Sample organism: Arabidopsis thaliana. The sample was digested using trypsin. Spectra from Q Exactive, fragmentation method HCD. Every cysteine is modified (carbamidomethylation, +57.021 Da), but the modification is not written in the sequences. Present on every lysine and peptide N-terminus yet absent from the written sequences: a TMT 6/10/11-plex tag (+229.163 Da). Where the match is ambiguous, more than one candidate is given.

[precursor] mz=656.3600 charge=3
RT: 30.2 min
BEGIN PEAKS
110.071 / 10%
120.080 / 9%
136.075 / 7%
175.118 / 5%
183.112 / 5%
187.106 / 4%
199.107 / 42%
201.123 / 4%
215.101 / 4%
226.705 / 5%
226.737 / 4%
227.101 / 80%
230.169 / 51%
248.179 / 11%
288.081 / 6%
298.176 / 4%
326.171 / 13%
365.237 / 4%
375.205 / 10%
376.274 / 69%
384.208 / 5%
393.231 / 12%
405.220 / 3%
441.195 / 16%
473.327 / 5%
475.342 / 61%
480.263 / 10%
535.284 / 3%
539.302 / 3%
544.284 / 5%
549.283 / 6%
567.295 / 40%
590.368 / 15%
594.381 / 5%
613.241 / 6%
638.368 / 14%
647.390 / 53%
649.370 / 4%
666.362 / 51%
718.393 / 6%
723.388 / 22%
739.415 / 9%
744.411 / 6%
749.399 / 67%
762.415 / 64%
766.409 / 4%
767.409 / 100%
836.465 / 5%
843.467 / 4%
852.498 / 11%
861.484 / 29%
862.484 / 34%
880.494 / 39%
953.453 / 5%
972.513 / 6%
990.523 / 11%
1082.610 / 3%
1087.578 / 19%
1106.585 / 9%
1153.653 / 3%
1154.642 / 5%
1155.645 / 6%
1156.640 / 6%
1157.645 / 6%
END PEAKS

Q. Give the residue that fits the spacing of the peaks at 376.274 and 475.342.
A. gap=99.068; residue=valine (V); residue mass=99.068

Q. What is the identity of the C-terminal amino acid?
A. That is lysine (K).

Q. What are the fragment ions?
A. y1 +K = 376.274 | y2 +V = 475.342 | y3 +D = 590.368 | y4 +G = 647.390 | y5 +D = 762.415 | y6 +V = 861.484 | y7 +E = 990.523 | y8 +P = 1087.578 | y12²⁺ = 744.411 | b1 +Y = 393.231 | b2 +S = 480.263 | b3 +S = 567.295 | b4 +V = 666.362 | b5 +T = 767.409 | b6 +L = 880.494 | b8 +PE = 1106.585 | y6-H2O = 843.467 | y7-H2O = 972.513 | y8-H2O²⁺ = 535.284 | b3-H2O = 549.283 | b5-H2O = 749.399 | b6-H2O = 862.484 | a1 = 365.237 | a3 = 539.302 | a4 = 638.368 | a5 = 739.415 | a6 = 852.498 | int VT-H2O = 183.112 | int SV = 187.106 | int PE-CO = 199.107 | int VT = 201.123 | int VD = 215.101 | int PE = 227.101 | int DGD = 288.081 | int PEV = 326.171 | int PEVD = 441.195 | int PEVDGD = 613.241 | Imm-Y = 136.075 | whole tag = 230.169

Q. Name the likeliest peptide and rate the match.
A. YSSVTLPEVDGDVK (99%)

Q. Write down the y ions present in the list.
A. y1, y2, y3, y4, y5, y6, y7, y8 and y12.

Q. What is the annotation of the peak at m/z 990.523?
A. The identity of the m/z 990.523 peak is y7: the last 7 residues (EVDGDVK), charge 1+.